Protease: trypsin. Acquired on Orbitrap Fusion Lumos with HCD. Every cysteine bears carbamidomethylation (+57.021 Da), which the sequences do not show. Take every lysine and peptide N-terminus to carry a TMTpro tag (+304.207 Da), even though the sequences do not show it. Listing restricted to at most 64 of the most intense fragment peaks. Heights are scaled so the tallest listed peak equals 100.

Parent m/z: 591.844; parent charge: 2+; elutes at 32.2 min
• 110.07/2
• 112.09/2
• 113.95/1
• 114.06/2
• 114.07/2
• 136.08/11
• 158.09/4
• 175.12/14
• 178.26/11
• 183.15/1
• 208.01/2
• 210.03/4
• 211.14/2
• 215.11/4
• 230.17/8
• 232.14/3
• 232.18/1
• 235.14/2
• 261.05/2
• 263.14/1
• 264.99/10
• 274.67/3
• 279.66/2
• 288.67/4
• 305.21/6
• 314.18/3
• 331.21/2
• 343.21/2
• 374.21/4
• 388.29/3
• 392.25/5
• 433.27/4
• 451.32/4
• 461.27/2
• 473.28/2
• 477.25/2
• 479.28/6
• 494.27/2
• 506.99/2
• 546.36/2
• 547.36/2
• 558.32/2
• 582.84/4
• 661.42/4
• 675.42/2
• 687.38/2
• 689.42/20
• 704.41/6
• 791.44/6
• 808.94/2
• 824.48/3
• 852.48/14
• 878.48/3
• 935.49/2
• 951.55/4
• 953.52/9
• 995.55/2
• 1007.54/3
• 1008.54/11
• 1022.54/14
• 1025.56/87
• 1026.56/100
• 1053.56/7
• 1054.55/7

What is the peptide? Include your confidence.
SSPIYVGR (0.99)

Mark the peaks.
175.12 = y1, 232.14 = y2, 331.21 = y3, 494.27 = y4, 704.41 = y6, 791.44 = y7, 392.25 = b1, 479.28 = b2, 689.42 = b4, 852.48 = b5, 951.55 = b6, 158.09 = y1-NH3, 215.11 = y2-NH3, 314.18 = y3-NH3, 477.25 = y4-NH3, 687.38 = y6-NH3, 461.27 = b2-H2O, 558.32 = b3-H2O, 661.42 = a4, 824.48 = a5, 582.84 = p-H2O++, 374.21 = int PIY, 473.28 = int PIYV, 112.09 = imm. R-NH3, 136.08 = imm. Y, 305.21 = whole tag

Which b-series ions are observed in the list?
b1, b2, b4, b5 and b6.

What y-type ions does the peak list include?
y1, y2, y3, y4, y6 and y7.

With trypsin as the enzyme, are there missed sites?
Missed cleavages: none.

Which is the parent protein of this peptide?
Protein-glutamine gamma-glutamyltransferase 2 (Tgm2, P21981), residues 215 to 222.